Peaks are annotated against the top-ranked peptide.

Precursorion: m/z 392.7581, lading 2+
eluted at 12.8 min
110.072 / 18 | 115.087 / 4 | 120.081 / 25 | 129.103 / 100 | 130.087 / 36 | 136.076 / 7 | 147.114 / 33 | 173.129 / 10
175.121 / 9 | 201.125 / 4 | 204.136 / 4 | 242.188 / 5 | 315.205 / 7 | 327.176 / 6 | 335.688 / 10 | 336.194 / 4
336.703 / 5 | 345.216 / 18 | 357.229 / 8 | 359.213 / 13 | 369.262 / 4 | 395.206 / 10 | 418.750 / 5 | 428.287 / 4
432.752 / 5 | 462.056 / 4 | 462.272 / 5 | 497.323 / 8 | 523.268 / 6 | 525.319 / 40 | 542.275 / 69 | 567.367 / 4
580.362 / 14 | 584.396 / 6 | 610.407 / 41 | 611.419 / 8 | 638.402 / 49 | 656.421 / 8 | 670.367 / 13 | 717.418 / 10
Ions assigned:
147.114	y1 +K
428.287	y4 +PAL
584.396	y5 +R
201.125	b2 +SL
357.229	b3 +R
525.319	b5 +PA
638.402	b6 +L
129.103	y1-18
130.087	y1-17
242.188	y2-18
567.367	y5-17
173.129	a2
497.323	a5
610.407	a6
Top hit: SLRPALK
Reliability: 90%
Mods: none; Monoisotopic mass: 783.4967 Da; Share of listed intensity explained: 55%; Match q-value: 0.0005; Source protein: Small ribosomal subunit protein uS9 (rpsI, A0A8S0W201); Neutral mass: 783.502 Da; Peptide ends: one end was not made by the enzyme; Residues the ladder does not order: S1-L2, P4-A5

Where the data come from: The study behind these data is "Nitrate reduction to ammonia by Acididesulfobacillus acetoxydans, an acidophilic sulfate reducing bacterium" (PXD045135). The sample was taken from Acididesulfobacillus acetoxydans. Experimental condition: strain: DSM 29876; material: cells; medium: anoxic basal medium with glycerol and yeast extract; time: mid-exponential phase; treatment: nitrate as electron acceptor (20 mM nitrate). Proteolysis: trypsin. Mass spectrometer: Orbitrap Exploris 480. Fragmentation method: HCD.